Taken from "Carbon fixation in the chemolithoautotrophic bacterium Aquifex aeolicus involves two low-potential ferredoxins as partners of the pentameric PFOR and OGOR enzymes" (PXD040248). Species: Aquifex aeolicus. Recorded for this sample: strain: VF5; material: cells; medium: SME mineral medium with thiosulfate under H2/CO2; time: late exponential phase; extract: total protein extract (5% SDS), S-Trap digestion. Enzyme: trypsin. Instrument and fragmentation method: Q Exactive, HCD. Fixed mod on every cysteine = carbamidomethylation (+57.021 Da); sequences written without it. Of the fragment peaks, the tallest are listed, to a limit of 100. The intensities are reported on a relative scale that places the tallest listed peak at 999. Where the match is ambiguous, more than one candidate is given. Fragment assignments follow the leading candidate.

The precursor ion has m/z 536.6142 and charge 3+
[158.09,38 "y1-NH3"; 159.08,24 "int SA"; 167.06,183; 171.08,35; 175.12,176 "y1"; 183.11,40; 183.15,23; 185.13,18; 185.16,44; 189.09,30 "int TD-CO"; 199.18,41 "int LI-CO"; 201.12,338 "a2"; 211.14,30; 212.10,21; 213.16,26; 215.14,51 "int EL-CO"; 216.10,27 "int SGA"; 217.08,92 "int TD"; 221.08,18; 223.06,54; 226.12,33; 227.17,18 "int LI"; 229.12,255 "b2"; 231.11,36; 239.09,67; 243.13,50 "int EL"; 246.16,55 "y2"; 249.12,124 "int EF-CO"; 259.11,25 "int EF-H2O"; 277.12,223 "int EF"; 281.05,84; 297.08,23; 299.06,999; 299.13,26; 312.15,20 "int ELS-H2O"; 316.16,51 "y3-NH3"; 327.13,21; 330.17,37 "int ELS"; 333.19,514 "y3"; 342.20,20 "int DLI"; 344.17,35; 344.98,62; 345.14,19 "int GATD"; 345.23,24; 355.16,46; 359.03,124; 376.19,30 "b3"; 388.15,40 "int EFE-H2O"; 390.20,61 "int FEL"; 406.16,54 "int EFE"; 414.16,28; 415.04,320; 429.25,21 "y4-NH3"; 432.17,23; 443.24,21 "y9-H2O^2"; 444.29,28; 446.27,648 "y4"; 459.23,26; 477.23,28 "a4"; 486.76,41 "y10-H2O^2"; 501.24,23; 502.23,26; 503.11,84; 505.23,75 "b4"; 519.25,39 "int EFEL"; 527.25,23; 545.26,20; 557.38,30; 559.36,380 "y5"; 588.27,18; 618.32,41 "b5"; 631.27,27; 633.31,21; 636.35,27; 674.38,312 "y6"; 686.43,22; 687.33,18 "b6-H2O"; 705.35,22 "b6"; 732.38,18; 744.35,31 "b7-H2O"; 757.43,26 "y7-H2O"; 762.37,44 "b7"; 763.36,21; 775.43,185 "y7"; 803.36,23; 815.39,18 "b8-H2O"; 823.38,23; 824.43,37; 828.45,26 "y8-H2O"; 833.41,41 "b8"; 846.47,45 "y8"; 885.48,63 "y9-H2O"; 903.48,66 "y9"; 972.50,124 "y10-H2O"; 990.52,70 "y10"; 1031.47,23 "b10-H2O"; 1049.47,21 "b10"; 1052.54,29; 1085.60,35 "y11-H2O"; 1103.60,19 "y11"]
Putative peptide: VEFELSGATDLISAR (confidence 99%)
Modifications: none | Chemical formula: C70H114N18O25 | Precursor error: +0.3 ppm | Bond coverage: 13 of 14 | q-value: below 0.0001 | Protein match: DNA-directed RNA polymerase subunit beta (rpoB, O67762) | Species: Aquifex aeolicus | Measured neutral mass: 1606.821 Da | Order not shown by the fragments: V1-E2